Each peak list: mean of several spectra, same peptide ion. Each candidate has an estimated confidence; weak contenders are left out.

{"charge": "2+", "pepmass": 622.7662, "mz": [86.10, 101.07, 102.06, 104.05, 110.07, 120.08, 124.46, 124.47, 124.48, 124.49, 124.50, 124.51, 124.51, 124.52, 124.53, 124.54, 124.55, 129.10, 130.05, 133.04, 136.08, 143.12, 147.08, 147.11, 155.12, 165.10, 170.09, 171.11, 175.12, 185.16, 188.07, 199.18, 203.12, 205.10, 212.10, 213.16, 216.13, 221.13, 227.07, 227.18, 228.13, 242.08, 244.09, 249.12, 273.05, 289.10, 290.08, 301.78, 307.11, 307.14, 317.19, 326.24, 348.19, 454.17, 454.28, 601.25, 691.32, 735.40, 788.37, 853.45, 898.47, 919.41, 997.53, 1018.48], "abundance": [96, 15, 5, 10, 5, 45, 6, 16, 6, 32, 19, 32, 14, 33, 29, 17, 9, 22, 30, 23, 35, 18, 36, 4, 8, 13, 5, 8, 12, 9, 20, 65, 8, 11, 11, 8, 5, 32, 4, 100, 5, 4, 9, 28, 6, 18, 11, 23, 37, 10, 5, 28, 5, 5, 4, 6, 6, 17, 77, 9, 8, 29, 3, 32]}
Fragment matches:
y1 +Q	147.08
y2 +C(cam)	307.11
y3 +F	454.17
y4 +F	601.25
b2 +AV	171.11
y1-17	130.05
y2-18	289.10
y2-17	290.08
a2	143.12
imm Q	101.07
imm E	102.06
imm F	120.08
imm C(cam)	133.04
Call: AVQDETFFC(cam)Q - 99%
Modified residues: carbamidomethylation on C9
Formula: C54H77N13O19S
Monoisotopic mass: 1243.5179 Da
Source protein: Adenosylmethionine-8-amino-7-oxononanoate aminotransferase (bioA, P12995)
Location: 420-429
Protein's organism: Escherichia coli
Order not fixed by the main ion series: A1-V2, Q3-T6

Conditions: This sample is of Escherichia coli origin. Precursor fragmentation: HCD.